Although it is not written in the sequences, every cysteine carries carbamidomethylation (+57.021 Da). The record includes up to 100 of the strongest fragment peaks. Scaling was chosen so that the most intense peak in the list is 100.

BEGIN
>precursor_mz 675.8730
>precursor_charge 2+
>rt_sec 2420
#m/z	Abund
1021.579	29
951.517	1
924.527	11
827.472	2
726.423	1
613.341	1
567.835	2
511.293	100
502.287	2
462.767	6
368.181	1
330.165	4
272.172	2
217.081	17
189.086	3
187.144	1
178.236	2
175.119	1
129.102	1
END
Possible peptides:
  SEIPPTLNNLPR	0.99
Theoretical neutral mass: 1349.7303 Da; Explained intensity: 97%; Bonds covered: 8 of 11; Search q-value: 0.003; Measured neutral mass: 1349.731 Da; Peptide ends: one end was not made by the enzyme
Peaks accounted for:
y1 +R: 175.119
y2 +P: 272.172
y5 +NNL: 613.341
y6 +L: 726.423
y7 +T: 827.472
y8 +P: 924.527
y8++: 462.767
y9 +P: 1021.579
y9++: 511.293
y10++ +I: 567.835
b2 +SE: 217.081
b3 +I: 330.165
y9-H2O++: 502.287
a2: 189.086

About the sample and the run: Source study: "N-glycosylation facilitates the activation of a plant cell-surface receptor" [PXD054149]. The sample was obtained from Arabidopsis thaliana. The study investigates how N-glycosylation of the plant receptor kinase MIK2 promotes recognition of SCOOP peptides and co-receptor BAK1 binding. MIK2-HA was immunopurified from transgenic Arabidopsis seedlings and its N-glycosylation sites were mapped by LC-MS/MS; a single run is provided. MIK2-HA immunopurified from 35S::MIK2-HA seedlings with anti-HA agarose, SDS-PAGE gel band in-gel trypsin digestion; nano-LC C18 60-min gradient, Orbitrap Fusion Lumos DDA with HCD-product-dependent EThcD for glycopeptides. The sample: material: seedlings, MIK2-HA gel band; genotype: 35S::MIK2-HA overexpression; time: 2 weeks; medium: 1/2 MS plates; extract: anti-HA immunoprecipitation, in-gel trypsin digest. The enzyme used for digestion was trypsin. These are HCD spectra acquired on Orbitrap Fusion Lumos.